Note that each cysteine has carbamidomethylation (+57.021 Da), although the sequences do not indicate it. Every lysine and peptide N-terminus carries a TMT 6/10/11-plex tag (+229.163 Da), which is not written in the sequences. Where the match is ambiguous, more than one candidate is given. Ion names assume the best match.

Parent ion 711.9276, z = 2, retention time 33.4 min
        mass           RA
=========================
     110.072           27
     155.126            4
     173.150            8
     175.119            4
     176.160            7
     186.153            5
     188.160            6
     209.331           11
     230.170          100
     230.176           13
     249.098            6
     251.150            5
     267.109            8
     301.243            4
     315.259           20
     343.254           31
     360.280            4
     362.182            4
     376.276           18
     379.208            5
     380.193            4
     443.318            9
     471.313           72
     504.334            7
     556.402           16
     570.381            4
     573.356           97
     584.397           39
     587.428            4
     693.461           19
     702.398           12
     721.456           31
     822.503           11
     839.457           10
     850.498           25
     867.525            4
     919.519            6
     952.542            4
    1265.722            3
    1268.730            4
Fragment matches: 376.28 (y1); 504.33 (y2); 573.36 (y3); 702.40 (y4); 839.46 (y5); 952.54 (y6); 343.25 (b1); 471.31 (b2); 584.40 (b3); 721.46 (b4); 850.50 (b5); 919.52 (b6); 315.26 (a1); 443.32 (a2); 556.40 (a3); 693.46 (a4); 822.50 (a5); 249.10 (internal-HE-H2O); 251.15 (internal-LH); 267.11 (internal-HE); 362.18 (internal-LHE-H2O); 379.21 (internal-QLH); 380.19 (internal-LHE); 110.07 (imm. H); 230.17 (whole tag)
Top hit: LQLHES(-18.01)QK
Match confidence: highly likely, 90%
Modifications: dehydration on S6
Formula: C58[13C]8H109N15[15N]2O17
Species: Homo sapiens
Order not fixed by the main ion series: none

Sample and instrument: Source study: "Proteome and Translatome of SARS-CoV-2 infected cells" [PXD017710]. Source species: Homo sapiens. Experimental condition: run type: fraction series; material: cells; fraction: 7. The peptides come from proteins digested with trypsin. Note that the data were acquired on Q Exactive HF with HCD fragmentation.